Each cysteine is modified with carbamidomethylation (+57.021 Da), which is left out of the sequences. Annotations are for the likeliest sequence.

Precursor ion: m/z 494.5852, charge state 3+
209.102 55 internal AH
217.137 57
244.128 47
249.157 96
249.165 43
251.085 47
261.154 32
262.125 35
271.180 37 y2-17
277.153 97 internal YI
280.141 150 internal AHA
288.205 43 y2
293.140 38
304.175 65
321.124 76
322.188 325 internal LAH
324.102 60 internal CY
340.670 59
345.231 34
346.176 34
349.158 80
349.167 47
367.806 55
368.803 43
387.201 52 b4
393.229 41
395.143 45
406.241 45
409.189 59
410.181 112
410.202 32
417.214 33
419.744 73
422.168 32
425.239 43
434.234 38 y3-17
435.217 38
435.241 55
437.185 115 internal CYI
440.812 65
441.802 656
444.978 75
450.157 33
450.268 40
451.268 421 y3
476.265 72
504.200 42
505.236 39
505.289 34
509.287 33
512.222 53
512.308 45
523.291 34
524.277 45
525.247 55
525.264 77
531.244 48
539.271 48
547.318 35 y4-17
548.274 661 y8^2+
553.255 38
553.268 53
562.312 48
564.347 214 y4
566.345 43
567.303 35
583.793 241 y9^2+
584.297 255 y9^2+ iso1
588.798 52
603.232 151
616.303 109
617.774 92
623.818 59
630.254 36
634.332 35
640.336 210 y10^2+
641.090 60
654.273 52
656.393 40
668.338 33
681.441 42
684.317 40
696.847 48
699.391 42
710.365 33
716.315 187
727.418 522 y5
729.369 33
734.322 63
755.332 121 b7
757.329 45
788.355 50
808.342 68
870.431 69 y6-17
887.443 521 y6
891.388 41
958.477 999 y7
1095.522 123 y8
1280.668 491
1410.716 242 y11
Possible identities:
* AMLAHACYIYIR (confidence 99%)
PTMs: only the fixed ones; Theoretical neutral mass: 1480.7319 Da; Precursor mass error: +1.3 ppm; Matched intensity: 52%; Backbone bonds with an ion: 10 of 11; Protein match: NADH-quinone oxidoreductase subunit F (nuoF, A0A0H3C9B9); Precursor neutral mass: 1480.734 Da; Stretches of unproven order: I11-R12

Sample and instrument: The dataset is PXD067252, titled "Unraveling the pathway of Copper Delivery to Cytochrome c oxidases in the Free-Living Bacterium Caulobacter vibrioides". Taxonomy: Caulobacter vibrioides NA1000. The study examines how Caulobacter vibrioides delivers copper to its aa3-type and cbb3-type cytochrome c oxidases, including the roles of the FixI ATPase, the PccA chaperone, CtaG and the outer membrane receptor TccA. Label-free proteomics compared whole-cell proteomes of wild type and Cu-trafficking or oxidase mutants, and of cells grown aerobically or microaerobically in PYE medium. enzyme=trypsin. These spectra were measured on timsTOF Pro.